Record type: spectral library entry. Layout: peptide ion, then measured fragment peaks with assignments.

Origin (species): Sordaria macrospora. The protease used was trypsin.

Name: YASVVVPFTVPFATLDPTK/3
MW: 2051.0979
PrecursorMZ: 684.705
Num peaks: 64
147.110 3
159.092 2
159.113 2 int(SV-28)
187.108 3 int(SV)
187.145 2
207.113 10 a2
217.134 21 int(PF-28)
235.108 10 b2
245.128 14 int(PF)
248.162 2 y2
268.166 2 int(SVV-18)
286.177 5 int(SVV)
304.129 8 b3-18
316.165 6 int(PFA)
322.141 3 b3
327.201 2 y3-18
328.165 27 int(PFT-18)
345.213 33 y3
346.176 7 int(PFT)
355.071 4
357.212 2 int(ASVV)
359.029 5
367.233 4
385.243 2 int(SVVV)
401.207 2
403.198 8 b4-18
417.211 2 int(PFAT)
421.209 2 b4
427.235 7
429.090 2
430.089 7
438.271 2
445.244 3 int(VPFT)
460.241 7 y4
495.770 4
499.300 6
502.266 11 b5-18
520.276 10 b5
530.293 4
573.329 5 y5
591.350 2 a6
599.370 2
600.348 8
601.338 16 b6-18
619.343 8 b6
627.313 3
645.322 21 int(PFATLD)
674.373 11 y6
699.410 6
719.047 7
723.914 2
735.401 2
745.410 25 y7
748.358 2
755.916 2
827.463 2
892.474 16 y8
949.483 3
971.520 3 y9-18
989.530 100 y9
1062.571 3
1088.590 3 y10
1190.639 3
1434.753 6
Posterior probability: 99%

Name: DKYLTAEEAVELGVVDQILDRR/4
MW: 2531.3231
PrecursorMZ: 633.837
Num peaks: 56
175.118 15 y1
193.036 2
197.129 4 int(LT-18)
201.087 8 int(AE)
201.123 5 int(VE-28)
215.139 3 int(LT)
226.119 6 b2-18
229.118 12 int(VE)
241.081 3 int(EE-18)
244.130 4 b2
251.349 3
259.092 3 int(EE)
300.424 2
301.786 5
313.210 6 y2-18
315.613 3
326.696 3
330.131 5 int(AEE)
331.219 43 y2
381.215 3
392.226 3 y6-17^2+
399.224 3 int(VELG)
507.782 3 y8^2+
520.275 7 b4
585.288 4
586.334 3
603.312 4 b5-18
615.296 3
621.325 4 b5
626.355 4
674.330 4
692.363 12 b6
693.355 5
697.881 5 y12-18^2+
698.397 7
734.366 4
756.933 7
778.360 4
783.444 4 y6-17
792.447 3
800.476 32 y6
803.389 4 b7-18
821.407 13 b7
847.062 4
856.957 7
898.467 8 y7-17
950.446 25 b8
1003.463 5 b9-18
1014.549 4
1021.481 28 b9
1170.656 80 y10
1249.592 7 b11
1283.743 64 y11
1412.788 100 y12
1511.855 46 y13
1582.882 40 y14
Posterior probability: 99%

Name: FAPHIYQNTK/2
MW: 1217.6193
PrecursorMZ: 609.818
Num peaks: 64
84.081 7 immonium K-17
101.071 2 immonium Q
110.072 9 immonium H
120.081 27 immonium F
129.102 11 y1-18
130.086 4 y1-17
147.113 10 y1
166.061 15
191.118 24 a2
207.124 11 int(PH-28)
216.099 1 int(NT)
219.113 12 b2
223.155 6 int(HI-28)
230.150 2 y2-18
235.119 78 int(PH)
248.161 7 y2
251.150 6 int(HI)
292.129 2 int(YQ)
306.156 1 int(APH)
311.148 1
345.177 1 y3-17
348.203 9 int(PHI)
355.071 1
362.203 11 y3
405.210 1 int(IYQ)
425.228 3 a4
443.231 2 y7-18^2+
452.237 63 y7^2+
453.222 5 b4
455.222 1
457.231 5
472.250 2 y4-18
473.238 4 y4-17
483.252 1
490.262 5 y4
491.760 7 y8-18^2+
492.253 5 y8-17^2+
500.764 100 y8^2+
511.266 3 int(PHIY)
538.312 4 a5
566.308 5 b5
620.305 1
635.313 3 y5-18
636.298 2 y5-17
639.323 4 int(PHIYQ)
653.325 56 y5
656.325 1
729.373 2 b6
736.335 1
748.393 4 y6-18
749.383 3 y6-17
753.364 5 int(PHIYQN)
757.367 1
766.409 81 y6
836.399 1
854.415 4
857.434 2 b7
885.437 1
886.454 1
903.474 27 y7
904.463 1
971.458 1
1000.522 26 y8
1071.555 11 y9
Posterior probability: 99%

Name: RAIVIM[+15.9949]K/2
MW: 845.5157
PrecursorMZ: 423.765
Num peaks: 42
60.056 3
70.066 6
72.081 3 immonium V
74.060 1
84.081 21 immonium K-17
86.097 25 immonium L/I
101.108 3 immonium K
126.403 1
126.421 1
129.102 45 y1-18
130.087 16 y1-17
147.113 25 y1
157.108 1
169.097 1
183.149 1
197.128 1
197.240 3
211.145 1
212.139 6 b4-17^2+
230.150 19 y2-64
276.138 2 y2-18
294.148 10 y2
313.233 4 a3
341.229 6 b3
343.236 2 y3-64
362.238 1
374.248 1
391.766 100 parent-64^2+
407.234 2 y3
412.302 9 a4
415.251 2 parent-17^2+
440.297 39 b4
525.388 23 a5
536.356 4 b5-17
537.379 1
553.383 51 b5
608.427 7
636.419 13 b6-64
654.427 10
700.419 8 b6
764.513 23
799.445 1
Posterior probability: 99%